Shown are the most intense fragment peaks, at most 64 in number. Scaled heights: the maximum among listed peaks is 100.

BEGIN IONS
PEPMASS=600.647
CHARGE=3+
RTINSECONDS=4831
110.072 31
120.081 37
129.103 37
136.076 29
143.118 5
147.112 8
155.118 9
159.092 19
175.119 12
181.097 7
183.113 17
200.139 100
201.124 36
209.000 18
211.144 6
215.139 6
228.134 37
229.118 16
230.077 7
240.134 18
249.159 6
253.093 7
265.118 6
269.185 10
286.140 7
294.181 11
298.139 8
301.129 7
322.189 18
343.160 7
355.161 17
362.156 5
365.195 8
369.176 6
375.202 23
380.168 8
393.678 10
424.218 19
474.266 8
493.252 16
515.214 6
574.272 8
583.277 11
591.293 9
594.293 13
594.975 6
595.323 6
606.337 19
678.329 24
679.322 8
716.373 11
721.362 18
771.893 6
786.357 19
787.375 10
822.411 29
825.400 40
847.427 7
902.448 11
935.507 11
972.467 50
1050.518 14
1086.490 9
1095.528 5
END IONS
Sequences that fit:
* EKELLHDITDLQW[+3.9949]R (confidence 90%)
Elemental formula: C79H126N22O26
Monoisotopic mass: 1798.9214 Da
Explained intensity: 25%
Bonds covered: 10 of 13
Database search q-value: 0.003
Order not fixed by the main ion series: E1-K2, E3-L5
Annotated peaks:
y1 175.119
y2 365.195
y3 493.252
y4 606.337
y5 721.362
y6 822.411
y7 935.507
y8 1050.518
y9²⁺ 594.293
y12²⁺ 771.893
b2-H2O 240.134
b3-H2O 369.176
b7-H2O 847.427
b7-H2O²⁺ 424.218
p-NH3³⁺ 594.975
imm(H) 110.072
imm(W) 159.092

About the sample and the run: The sample was sourced from Arabidopsis thaliana. Tissues homogenized, trypsin digested; full proteome fractionated by hydrophilic strong anion exchange (24 fractions), phosphopeptides IMAC-enriched and basic RP fractionated; native SEC (Superose 6, 80 fractions); DDA on Q Exactive HF. Sample details: strain: Columbia-0; genotype: wild type. Protein digestion was performed with trypsin. Fragmentation: HCD; instrument: Q Exactive HF.